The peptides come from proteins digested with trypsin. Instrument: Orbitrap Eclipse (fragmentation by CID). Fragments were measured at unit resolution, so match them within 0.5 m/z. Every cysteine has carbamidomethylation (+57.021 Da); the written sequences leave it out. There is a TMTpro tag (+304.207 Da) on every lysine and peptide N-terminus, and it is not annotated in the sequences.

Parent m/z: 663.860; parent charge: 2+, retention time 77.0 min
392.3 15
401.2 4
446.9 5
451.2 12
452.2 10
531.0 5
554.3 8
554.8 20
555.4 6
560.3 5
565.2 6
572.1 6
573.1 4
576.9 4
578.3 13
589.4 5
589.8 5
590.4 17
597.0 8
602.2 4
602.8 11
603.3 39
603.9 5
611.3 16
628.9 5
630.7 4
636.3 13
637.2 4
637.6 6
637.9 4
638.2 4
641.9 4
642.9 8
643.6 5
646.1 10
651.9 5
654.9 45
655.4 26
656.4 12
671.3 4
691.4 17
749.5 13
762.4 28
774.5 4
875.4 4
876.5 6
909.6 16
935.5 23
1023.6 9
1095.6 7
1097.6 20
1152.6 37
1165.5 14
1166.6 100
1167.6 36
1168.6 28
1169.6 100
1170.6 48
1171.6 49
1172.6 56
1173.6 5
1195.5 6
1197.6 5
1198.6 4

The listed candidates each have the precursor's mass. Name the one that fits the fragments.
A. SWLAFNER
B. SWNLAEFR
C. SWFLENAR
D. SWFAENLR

The answer is A, SWLAFNER. b and y ions that find a matching peak: 11 for A, 7 for B, 6 for C and 7 for D.

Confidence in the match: 99%
Peak annotations: [(565.2, "y4"), (636.3, "y5"), (749.5, "y6"), (935.5, "y7"), (392.3, "b1"), (578.3, "b2"), (691.4, "b3"), (762.4, "b4"), (909.6, "b5"), (1023.6, "b6"), (1152.6, "b7"), (401.2, "y3-NH3"), (560.3, "b2-H2O"), (654.9, "parent-H2O^2"), (637.2, "y5 M+1")]